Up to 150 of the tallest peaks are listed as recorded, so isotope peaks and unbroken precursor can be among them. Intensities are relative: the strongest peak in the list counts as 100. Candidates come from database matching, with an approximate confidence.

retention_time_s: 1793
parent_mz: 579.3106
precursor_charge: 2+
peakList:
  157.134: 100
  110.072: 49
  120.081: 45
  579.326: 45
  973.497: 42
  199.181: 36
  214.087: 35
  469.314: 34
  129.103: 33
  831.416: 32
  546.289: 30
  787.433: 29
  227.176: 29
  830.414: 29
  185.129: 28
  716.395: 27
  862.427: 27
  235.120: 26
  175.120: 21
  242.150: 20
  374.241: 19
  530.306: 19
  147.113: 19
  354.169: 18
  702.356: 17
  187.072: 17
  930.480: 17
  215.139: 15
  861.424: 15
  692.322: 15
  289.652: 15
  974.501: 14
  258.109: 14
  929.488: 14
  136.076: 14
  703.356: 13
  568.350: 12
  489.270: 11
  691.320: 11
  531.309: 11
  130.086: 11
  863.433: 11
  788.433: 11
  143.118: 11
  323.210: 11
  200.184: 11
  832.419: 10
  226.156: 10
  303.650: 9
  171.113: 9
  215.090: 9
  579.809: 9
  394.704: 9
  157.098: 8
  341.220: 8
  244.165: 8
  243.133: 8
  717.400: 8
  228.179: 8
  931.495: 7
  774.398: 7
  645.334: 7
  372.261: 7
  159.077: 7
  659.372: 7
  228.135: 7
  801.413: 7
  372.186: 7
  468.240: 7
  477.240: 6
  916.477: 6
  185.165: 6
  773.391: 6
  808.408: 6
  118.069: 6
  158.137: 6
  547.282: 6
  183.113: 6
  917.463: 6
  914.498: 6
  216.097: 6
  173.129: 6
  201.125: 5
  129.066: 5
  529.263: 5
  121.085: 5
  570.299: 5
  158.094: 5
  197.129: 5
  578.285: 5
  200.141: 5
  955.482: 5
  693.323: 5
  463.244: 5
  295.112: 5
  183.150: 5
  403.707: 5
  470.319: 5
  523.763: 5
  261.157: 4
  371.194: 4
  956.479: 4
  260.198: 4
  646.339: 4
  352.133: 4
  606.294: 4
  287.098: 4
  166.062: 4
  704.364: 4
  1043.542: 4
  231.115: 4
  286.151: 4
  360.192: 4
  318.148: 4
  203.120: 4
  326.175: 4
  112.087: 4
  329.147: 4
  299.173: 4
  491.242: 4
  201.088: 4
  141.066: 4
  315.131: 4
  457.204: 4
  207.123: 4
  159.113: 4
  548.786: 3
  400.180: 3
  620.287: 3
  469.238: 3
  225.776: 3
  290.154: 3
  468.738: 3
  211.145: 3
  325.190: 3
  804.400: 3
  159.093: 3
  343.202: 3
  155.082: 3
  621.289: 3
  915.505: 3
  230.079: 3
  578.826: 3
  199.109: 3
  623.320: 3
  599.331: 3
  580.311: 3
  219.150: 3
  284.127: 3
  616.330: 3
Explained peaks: 147.113 -> y1 +K; 260.198 -> y2 +I; 489.270 -> y4 +ND; 546.289 -> y5 +G; 659.372 -> y6 +L; 716.395 -> y7 +G; 787.433 -> y8 +A; 916.477 -> y9 +E; 973.497 -> y10 +G; 185.129 -> b2 +AI; 242.150 -> b3 +G; 371.194 -> b4 +E; 129.103 -> y1-18; 130.086 -> y1-17; 529.263 -> y5-17; 955.482 -> y10-18; 157.134 -> a2; 228.135 -> internal-GLG; 258.109 -> internal-GEA; 287.098 -> internal-GND; 299.173 -> internal-AGLG; 315.131 -> internal-GEAG; 158.137 -> a2 13C; 717.400 -> y7 13C; 788.433 -> y8 13C; 956.479 -> y10-18 13C; 974.501 -> y10 13C
Ranked matches:
1) AIGEAGLGNDIK (confidence 99%)
Modifications: none | Molecular formula: C49H84N14O18 | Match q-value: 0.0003 | Order not fixed by the main ion series: A1-I2, N9-D10

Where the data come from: Digestion: trypsin. Fragmentation technique: HCD.